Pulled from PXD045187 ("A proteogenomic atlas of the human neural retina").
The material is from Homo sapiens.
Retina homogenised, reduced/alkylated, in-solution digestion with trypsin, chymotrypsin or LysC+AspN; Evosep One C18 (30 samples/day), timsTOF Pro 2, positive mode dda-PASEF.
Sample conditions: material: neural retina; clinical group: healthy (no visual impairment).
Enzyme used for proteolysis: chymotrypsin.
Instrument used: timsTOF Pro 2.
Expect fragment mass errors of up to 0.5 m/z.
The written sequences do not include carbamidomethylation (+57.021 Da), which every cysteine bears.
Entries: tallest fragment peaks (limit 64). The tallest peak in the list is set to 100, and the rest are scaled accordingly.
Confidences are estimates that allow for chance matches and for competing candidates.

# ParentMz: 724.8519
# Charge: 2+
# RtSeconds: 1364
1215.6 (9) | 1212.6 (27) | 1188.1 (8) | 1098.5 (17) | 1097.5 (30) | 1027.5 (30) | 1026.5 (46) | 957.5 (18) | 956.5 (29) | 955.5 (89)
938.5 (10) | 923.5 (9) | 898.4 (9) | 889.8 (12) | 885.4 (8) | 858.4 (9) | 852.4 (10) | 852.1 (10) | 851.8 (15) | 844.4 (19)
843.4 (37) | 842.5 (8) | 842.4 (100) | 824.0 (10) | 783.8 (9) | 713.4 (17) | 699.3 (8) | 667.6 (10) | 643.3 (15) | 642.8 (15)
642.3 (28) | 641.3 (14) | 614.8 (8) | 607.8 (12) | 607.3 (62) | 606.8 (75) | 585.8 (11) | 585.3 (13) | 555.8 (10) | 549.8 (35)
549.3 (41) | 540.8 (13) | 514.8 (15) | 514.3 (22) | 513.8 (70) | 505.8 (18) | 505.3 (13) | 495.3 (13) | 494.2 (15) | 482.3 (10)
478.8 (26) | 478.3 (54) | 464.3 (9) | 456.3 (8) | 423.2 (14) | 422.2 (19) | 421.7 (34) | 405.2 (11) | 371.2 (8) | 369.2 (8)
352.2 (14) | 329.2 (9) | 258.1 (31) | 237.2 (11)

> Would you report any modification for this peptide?
Modifications to report: none.

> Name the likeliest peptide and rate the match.
KAQQEQELAADAF
Reliability: confident, 99%

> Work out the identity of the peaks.
* 237.2 = y2
* 352.2 = y3
* 405.2 = y4-18
* 421.7 = b7^2
* 423.2 = y4
* 456.3 = b4
* 478.3 = b8^2
* 494.2 = y5
* 513.8 = b9^2
* 549.3 = b10^2
* 585.3 = b5
* 606.8 = b11^2
* 607.3 = y6
* 642.3 = b12^2
* 713.4 = b6
* 842.4 = b7
* 938.5 = b8-17
* 955.5 = b8
* 956.5 = b8 M+1
* 1026.5 = b9
* 1027.5 = b9 M+1
* 1097.5 = b10
* 1098.5 = b10 M+1
* 1212.6 = b11

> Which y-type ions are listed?
y2, y3, y4, y5 and y6.

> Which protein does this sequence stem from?
Glucosidase 2 subunit beta (PRKCSH, P14314), residues 206 to 218.